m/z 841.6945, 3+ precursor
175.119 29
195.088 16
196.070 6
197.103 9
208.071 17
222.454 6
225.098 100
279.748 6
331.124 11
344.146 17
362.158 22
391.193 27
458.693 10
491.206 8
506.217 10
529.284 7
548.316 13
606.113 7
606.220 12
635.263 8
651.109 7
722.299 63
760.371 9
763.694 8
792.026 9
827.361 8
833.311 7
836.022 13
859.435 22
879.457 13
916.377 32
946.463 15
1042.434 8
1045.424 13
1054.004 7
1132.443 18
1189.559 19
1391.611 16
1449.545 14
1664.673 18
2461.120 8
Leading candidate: SRR(+0.98)QGSSVSQDSDSEGHSEDSER
Chance of being right: 0.60
Runners-up: SR(+0.98)RQGSSVSQDSDSEGHSEDSER - 0.40
Source protein: Filaggrin (FLG, P20930); Precursor neutral mass: 2522.062 Da
Fragment assignments under the best match: 225.098 is int(HS), 722.299 is y6, 916.377 is y8, 175.119 is y1, 391.193 is y3, 859.435 is b8, 1189.559 is b11, 1132.443 is y10, 1391.611 is b13, 195.088 is int(GH), 946.463 is b9, 1449.545 is y13, 836.022 is prec-NH3+++, 1045.424 is y9, 331.124 is int(SQD), 506.217 is y4, 458.693 is y8++, 197.103 is int(HS-CO), 760.371 is b7, 635.263 is y5, 529.284 is b4

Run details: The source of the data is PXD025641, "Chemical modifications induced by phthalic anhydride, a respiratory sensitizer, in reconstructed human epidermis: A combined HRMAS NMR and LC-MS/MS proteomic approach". Organism(s): Homo sapiens. The sample: material: reconstructed human epidermis; treatment: phthalic anhydride (13C). Protease: trypsin. Instrument used: Q Exactive HF.